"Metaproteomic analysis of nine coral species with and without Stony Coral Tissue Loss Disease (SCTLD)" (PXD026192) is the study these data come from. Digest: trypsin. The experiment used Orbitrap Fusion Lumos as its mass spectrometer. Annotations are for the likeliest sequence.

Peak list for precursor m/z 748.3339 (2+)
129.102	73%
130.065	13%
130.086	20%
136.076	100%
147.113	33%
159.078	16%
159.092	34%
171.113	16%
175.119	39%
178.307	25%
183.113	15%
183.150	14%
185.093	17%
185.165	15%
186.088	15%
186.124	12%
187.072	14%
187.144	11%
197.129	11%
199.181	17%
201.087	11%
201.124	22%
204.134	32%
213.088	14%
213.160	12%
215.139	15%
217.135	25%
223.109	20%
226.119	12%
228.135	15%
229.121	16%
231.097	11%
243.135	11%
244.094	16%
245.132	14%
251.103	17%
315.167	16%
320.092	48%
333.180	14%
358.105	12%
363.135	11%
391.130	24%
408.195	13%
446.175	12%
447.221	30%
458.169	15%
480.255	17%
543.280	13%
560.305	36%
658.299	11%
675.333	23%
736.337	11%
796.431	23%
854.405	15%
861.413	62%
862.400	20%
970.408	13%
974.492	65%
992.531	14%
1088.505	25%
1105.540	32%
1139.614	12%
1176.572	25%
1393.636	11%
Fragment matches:
m/z 129.10: y1-H2O
m/z 130.09: y1-NH3
m/z 147.11: y1
m/z 159.09: Imm-W
m/z 186.12: y2-H2O
m/z 204.13: y2
m/z 315.17: y3-H2O
m/z 320.09: b3
m/z 333.18: y3
m/z 363.14: a4
m/z 391.13: b4
m/z 447.22: y4
m/z 458.17: b5-CH4SO
m/z 543.28: y5-NH3
m/z 560.31: y5
m/z 675.33: y6
m/z 861.41: y7
m/z 974.49: y8
m/z 1088.51: y9-NH3
m/z 1105.54: y9
m/z 1176.57: y10
Peptide: DGM(+15.99)AMLWDLNEGK
Probability correct: 0.99
Mods: oxidation on M3; Theoretical neutral mass: 1494.6483 Da; Error: +3.3 ppm; Bonds covered: 10 of 12; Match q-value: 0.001; Observed mass: 1494.653 Da